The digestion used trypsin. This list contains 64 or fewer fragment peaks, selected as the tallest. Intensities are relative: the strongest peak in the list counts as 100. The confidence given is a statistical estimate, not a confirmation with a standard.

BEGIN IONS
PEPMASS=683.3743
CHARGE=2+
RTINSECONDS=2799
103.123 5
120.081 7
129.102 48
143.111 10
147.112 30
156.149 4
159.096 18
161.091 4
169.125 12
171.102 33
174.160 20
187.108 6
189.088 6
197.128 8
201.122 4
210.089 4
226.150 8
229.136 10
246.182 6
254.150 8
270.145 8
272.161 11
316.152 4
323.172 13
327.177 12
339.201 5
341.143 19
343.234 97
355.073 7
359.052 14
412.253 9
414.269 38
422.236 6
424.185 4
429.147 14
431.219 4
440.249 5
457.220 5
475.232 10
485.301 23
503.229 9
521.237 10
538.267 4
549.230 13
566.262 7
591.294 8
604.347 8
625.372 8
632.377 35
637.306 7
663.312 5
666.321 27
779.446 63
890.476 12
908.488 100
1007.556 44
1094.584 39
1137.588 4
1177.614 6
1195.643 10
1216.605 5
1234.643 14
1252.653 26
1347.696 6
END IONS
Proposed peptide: LGTSVEFFAAPVK
Confidence: secure, 99%
Other possibilities: none
PTMs: none
Molecular formula: C65H100N14O18
Calculated mass: 1364.7340 Da
Share of listed intensity explained: 61%
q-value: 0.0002
Measured neutral mass: 1364.734 Da
Residues the ladder does not order: F8-A9
Peak labels: 908.49 [y8] | 343.23 [y3] | 779.45 [y7] | 129.10 [y1-H2O] | 1007.56 [y9] | 1094.58 [y10] | 414.27 [y4] | 632.38 [y6] | 147.11 [y1] | 1252.65 [y12] | 1234.64 [y12-H2O] | 890.48 [y8-H2O] | 272.16 [b3] | 1195.64 [y11] | 197.13 [int(PV)] | 254.15 [b3-H2O] | 120.08 [immonium F] | 187.11 [int(SV)] | 189.09 [int(TS)] | 246.18 [y2] | 440.25 [b5-H2O] | 339.20 [int(AAPV)] | 316.15 [int(SVE)] | 161.09 [int(TS-CO)] | 424.19 [int(EFF)]